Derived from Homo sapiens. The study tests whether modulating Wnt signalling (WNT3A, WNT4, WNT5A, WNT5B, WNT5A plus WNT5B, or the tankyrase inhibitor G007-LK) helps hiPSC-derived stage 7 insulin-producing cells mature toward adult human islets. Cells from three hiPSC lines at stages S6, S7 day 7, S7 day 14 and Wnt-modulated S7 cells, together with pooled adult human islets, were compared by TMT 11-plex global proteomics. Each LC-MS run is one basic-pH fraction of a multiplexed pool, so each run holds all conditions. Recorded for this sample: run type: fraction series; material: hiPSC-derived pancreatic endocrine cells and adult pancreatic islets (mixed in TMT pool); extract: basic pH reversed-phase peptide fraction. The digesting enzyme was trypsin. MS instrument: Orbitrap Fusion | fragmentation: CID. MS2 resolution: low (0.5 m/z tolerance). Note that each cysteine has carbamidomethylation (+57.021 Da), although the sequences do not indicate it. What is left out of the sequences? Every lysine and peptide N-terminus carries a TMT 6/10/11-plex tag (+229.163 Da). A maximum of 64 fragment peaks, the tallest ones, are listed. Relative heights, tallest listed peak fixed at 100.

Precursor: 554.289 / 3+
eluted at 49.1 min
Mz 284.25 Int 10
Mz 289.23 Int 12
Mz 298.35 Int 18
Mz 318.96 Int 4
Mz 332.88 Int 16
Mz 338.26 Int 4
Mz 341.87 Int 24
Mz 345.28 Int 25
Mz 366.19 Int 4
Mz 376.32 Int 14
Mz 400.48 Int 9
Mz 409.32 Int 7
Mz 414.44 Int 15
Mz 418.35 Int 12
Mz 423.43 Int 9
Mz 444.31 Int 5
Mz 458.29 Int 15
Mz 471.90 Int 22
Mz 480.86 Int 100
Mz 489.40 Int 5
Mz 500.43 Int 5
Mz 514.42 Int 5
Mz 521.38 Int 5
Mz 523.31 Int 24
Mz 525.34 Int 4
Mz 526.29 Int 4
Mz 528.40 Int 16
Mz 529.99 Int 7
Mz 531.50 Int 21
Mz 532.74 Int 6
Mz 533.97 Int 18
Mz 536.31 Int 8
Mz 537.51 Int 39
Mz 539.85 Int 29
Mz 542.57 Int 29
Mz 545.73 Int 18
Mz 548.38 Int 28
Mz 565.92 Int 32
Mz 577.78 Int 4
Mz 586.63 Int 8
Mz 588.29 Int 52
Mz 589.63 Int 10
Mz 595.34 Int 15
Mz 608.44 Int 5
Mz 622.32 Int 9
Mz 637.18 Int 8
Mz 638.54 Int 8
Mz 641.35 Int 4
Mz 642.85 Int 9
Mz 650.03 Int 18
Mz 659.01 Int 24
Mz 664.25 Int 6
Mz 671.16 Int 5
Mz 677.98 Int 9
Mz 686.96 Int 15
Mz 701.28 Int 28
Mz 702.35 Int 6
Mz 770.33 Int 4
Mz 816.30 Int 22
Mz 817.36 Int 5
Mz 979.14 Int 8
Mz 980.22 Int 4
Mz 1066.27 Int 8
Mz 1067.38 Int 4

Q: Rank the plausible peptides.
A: {"DLHSYDLGIENR": "confident"}

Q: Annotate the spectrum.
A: 289.23 -> y2; 298.35 -> b3^2; 341.87 -> b4^2; 345.28 -> b1; 418.35 -> y3; 423.43 -> b5^2; 458.29 -> b2; 471.90 -> b6-H2O^2; 480.86 -> b6^2; 528.40 -> b7-H2O^2; 531.50 -> y4; 533.97 -> y9^2; 537.51 -> b7^2; 548.38 -> parent-H2O^3; 565.92 -> b8^2; 588.29 -> y5; 595.34 -> b3; 622.32 -> b9^2; 659.01 -> y11^2; 677.98 -> b10-H2O^2; 686.96 -> b10^2; 701.28 -> y6; 702.35 -> y6+i; 816.30 -> y7; 817.36 -> y7+i

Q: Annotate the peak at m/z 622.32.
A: The ion b9^2 accounts for m/z 622.32: the first 9 residues (DLHSYDLGI), charge 2+.